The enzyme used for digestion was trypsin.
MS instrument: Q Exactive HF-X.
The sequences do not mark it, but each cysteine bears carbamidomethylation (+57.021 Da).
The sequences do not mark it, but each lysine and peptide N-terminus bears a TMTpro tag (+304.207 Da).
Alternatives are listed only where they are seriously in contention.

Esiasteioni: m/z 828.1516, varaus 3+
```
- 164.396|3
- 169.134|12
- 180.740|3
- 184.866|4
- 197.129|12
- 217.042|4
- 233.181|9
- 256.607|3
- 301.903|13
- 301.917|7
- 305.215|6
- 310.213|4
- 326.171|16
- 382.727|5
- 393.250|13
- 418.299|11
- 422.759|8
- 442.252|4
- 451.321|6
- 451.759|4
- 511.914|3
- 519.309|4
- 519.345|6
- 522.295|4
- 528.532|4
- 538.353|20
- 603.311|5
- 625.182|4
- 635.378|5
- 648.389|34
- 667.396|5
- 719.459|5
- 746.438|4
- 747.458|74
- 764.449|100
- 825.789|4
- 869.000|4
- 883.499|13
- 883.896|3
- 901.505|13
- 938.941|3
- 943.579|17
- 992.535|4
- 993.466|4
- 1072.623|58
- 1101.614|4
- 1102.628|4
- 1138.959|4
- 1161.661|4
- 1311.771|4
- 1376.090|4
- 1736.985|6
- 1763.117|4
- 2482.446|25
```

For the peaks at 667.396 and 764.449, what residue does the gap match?
Peak-to-peak difference 97.053; matches proline (P), residue mass 97.053.

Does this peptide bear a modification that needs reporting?
Modifications to report: none.

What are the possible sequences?
LTEVPVEPVLTVHPESK
P(correct): 99%

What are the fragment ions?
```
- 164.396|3 none
- 169.134|12 internal VP-CO
- 180.740|3 none
- 184.866|4 none
- 197.129|12 internal VP
- 217.042|4 none
- 233.181|9 none
- 256.607|3 none
- 301.903|13 none
- 301.917|7 none
- 305.215|6 whole tag
- 310.213|4 internal PVL
- 326.171|16 internal EVP
- 382.727|5 y(4)++
- 393.250|13 none
- 418.299|11 b(1)
- 422.759|8 none
- 442.252|4 y(5)-H2O++
- 451.321|6 y(1)
- 451.759|4 none
- 511.914|3 none
- 519.309|4 none
- 519.345|6 b(2)
- 522.295|4 internal PVEPV
- 528.532|4 none
- 538.353|20 y(2)
- 603.311|5 none
- 625.182|4 none
- 635.378|5 internal PVEPVL
- 648.389|34 b(3)
- 667.396|5 y(3)
- 719.459|5 a(4)
- 746.438|4 y(4)-H2O
- 747.458|74 b(4)
- 764.449|100 y(4)
- 825.789|4 none
- 869.000|4 none
- 883.499|13 y(5)-H2O
- 883.896|3 none
- 901.505|13 y(5)
- 938.941|3 none
- 943.579|17 b(6)
- 992.535|4 none
- 993.466|4 none
- 1072.623|58 b(7)
- 1101.614|4 y(7)
- 1102.628|4 none
- 1138.959|4 none
- 1161.661|4 none
- 1311.771|4 none
- 1376.090|4 none
- 1736.985|6 none
- 1763.117|4 none
- 2482.446|25 parent
```

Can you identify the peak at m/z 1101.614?
The signal at m/z 1101.614 is annotated y(7): the last 7 residues (TVHPESK), charge 1+.

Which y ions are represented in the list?
y1, y2, y3, y4, y5 and y7.

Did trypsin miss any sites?
None were missed.

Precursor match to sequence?
The computed m/z is 828.1519; the error is therefore -0.4 ppm.